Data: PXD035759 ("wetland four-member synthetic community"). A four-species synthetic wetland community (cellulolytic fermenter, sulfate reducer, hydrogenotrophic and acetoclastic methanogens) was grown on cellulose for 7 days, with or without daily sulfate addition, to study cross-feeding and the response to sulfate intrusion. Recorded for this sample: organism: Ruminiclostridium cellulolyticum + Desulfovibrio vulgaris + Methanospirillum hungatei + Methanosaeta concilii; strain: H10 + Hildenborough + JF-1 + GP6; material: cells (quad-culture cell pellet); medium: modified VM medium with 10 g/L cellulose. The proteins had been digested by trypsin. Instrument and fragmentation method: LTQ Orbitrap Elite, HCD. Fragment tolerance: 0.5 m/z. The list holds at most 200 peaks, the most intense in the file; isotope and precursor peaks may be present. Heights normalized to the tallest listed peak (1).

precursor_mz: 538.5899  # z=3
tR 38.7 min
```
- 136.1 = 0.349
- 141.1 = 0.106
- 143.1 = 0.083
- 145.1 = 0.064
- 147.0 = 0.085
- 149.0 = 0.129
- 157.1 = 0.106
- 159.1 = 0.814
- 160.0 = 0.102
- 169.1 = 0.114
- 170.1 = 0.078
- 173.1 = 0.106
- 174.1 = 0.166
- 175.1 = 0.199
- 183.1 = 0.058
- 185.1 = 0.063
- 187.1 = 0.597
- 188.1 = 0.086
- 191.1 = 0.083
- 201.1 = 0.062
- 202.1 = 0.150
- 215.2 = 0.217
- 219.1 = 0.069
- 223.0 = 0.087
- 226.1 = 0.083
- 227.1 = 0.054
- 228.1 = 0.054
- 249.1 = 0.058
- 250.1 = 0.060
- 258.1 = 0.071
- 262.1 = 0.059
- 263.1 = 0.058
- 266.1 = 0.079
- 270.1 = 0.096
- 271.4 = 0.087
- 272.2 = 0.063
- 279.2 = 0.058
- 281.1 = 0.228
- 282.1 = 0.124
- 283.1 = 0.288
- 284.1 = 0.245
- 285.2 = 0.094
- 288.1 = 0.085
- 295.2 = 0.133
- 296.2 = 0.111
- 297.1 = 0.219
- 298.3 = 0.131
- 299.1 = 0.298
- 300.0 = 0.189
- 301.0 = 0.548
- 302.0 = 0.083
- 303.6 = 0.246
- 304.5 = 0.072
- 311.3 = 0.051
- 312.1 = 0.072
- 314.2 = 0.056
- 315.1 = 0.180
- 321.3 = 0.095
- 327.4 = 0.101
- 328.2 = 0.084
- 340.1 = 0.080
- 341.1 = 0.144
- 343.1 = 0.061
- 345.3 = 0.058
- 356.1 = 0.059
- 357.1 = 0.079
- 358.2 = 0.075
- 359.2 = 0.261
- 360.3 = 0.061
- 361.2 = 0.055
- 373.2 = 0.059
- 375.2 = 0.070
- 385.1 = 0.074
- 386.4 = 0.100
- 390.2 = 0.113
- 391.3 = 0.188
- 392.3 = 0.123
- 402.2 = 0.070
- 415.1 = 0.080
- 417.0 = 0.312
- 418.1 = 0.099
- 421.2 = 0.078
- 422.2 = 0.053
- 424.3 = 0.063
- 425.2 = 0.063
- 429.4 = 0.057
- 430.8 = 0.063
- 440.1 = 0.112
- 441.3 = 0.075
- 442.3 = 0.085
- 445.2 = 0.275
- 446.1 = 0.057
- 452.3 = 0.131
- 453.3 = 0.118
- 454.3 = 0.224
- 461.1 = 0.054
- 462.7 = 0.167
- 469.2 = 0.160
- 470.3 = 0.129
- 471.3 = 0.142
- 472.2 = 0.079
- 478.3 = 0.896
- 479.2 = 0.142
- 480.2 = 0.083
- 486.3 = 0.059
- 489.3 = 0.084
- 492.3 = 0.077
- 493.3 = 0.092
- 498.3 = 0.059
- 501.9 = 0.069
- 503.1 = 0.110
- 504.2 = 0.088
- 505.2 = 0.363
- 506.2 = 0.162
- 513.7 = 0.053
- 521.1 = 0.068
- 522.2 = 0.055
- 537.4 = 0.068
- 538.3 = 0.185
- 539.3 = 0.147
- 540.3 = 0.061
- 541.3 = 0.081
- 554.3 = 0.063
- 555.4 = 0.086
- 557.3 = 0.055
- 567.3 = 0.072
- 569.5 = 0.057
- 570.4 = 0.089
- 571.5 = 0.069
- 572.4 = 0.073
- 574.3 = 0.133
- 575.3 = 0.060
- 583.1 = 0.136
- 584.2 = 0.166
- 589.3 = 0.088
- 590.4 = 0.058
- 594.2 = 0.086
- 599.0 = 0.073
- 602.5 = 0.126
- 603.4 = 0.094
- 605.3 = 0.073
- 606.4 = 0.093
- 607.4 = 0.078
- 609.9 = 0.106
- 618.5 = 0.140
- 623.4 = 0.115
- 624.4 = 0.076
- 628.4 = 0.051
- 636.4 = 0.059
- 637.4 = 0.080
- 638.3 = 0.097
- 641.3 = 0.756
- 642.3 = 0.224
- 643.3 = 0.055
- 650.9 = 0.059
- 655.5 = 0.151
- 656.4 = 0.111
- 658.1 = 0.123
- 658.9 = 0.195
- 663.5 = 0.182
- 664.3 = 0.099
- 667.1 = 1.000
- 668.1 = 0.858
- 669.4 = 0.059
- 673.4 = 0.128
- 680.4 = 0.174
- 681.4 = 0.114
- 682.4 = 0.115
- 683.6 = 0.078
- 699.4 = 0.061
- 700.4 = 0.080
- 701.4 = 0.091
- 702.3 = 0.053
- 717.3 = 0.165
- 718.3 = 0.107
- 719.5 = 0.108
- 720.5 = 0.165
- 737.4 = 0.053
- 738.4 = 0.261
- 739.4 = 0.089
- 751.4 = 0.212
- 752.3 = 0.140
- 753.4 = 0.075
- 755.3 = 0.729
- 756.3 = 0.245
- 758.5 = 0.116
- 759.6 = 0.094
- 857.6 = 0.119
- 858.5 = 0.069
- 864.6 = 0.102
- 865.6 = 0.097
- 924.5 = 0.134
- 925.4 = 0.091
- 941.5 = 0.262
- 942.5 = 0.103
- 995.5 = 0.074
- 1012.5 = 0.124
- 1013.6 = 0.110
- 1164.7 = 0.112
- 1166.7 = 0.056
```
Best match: NSISSLAWNYSTDR
Reliability: secure, 99%
Molecular formula: C69H104N20O25
Theoretical neutral mass: 1612.7481 Da
Mass error: -0.2 ppm
Bond coverage: 11 of 13
Protein match: Alpha-glucan phosphorylase (Ccel_2215, B8I4Q3)
Taxon: Ruminiclostridium cellulolyticum
Order taken from the database: N1-S2, T12-D13
Ion assignments: immonium Y 136.1, immonium W 159.1, a2 174.1, y1 175.1, b2 202.1, b3 315.1, y3 391.3, b4 402.2, y7++ or b5-H2O 471.3, y4 478.3, y4 iso1 479.2, b5 489.3, y5 641.3, y5 iso1 642.3, b7 673.4, b13++ 720.5, y6 755.3, y6 iso1 756.3, y7 941.5, y7 iso1 942.5, y8 1012.5